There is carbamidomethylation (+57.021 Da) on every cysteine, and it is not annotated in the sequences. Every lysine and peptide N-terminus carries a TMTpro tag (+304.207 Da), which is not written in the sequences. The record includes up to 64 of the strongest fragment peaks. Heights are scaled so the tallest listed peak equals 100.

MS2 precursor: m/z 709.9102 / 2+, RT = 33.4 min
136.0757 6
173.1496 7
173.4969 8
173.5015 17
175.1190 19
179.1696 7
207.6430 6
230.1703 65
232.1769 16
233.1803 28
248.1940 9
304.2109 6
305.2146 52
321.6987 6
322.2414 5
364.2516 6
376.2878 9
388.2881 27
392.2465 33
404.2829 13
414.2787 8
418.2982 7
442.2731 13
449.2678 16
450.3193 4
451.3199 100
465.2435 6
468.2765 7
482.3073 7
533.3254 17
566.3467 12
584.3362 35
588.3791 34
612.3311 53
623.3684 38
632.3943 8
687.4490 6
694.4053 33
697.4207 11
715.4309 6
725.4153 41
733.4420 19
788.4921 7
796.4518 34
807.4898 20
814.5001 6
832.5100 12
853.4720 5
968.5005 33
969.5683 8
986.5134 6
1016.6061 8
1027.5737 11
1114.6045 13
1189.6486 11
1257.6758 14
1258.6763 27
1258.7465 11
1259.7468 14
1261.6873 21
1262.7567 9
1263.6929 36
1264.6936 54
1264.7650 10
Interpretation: SGYLAGDK
Estimated confidence: 99%
Chemical formula: C51[13C]14H105N11[15N]4O19 | Monoisotopic mass: 1417.8062 Da | Cleavages seen: 7 of 7 | Source protein: Moesin (Msn, O35763) | Taxon: Rattus norvegicus | Observed mass: 1417.806 Da
Ions assigned: 136.0757 [immonium Y], 305.2146 [intact tag], 364.2516 [a1+], 392.2465 [b1+], 449.2678 [b2+], 451.3199 [y1+], 566.3467 [y2+], 584.3362 [a3+], 612.3311 [b3+], 623.3684 [y3+], 694.4053 [y4+], 697.4207 [a4+], 725.4153 [b4+], 796.4518 [b5+], 807.4898 [y5+], 853.4720 [b6+], 968.5005 [b7+], 1027.5737 [y7+]

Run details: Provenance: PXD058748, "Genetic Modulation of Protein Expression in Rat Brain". Sample organism: Rattus norvegicus. Recorded for this sample: material: whole brain. Digestion protease: trypsin. Which instrument and fragmentation? Orbitrap Fusion and HCD.